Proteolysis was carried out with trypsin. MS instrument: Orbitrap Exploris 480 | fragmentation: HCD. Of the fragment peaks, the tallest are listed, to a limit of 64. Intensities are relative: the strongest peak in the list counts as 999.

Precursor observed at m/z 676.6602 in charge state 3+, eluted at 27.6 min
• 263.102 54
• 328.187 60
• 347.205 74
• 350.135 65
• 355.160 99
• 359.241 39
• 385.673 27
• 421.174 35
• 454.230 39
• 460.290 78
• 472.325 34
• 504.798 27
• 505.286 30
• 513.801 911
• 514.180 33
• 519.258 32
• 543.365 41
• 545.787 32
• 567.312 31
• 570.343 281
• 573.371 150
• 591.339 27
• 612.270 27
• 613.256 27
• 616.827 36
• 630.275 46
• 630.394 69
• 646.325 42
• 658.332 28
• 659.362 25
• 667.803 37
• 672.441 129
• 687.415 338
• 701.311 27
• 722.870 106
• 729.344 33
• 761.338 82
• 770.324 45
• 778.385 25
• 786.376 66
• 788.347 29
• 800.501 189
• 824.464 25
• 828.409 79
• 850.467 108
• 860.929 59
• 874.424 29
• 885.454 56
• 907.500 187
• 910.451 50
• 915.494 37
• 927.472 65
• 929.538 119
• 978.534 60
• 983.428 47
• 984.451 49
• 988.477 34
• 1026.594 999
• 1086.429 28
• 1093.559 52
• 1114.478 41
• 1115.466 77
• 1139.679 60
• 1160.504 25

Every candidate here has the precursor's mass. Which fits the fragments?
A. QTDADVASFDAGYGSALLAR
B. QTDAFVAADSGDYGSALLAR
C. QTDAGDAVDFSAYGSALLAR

A. Matching b and y ions: 12 for A, 6 for B and 7 for C.

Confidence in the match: 99%
Ions assigned: 350.14 -> internal SFD, 359.24 -> y3, 421.17 -> internal ASFD, 472.33 -> y4, 514.18 -> b5-NH3, 543.37 -> y5, 612.27 -> b6-H2O, 630.28 -> b6, 630.39 -> y6, 687.42 -> y7, 701.31 -> b7, 770.32 -> b8-H2O, 788.35 -> b8, 850.47 -> y8, 907.50 -> y9, 978.53 -> y10, 1093.56 -> y11
Further peaks fit a co-eluting peptide: DVLPEQVLITAR [z=2] - 328.19 -> b3, 347.21 -> y3, 460.29 -> y4, 573.37 -> y5, 672.44 -> y6, 800.50 -> y7, 929.54 -> y8, 1026.59 -> y9, 1139.68 -> y10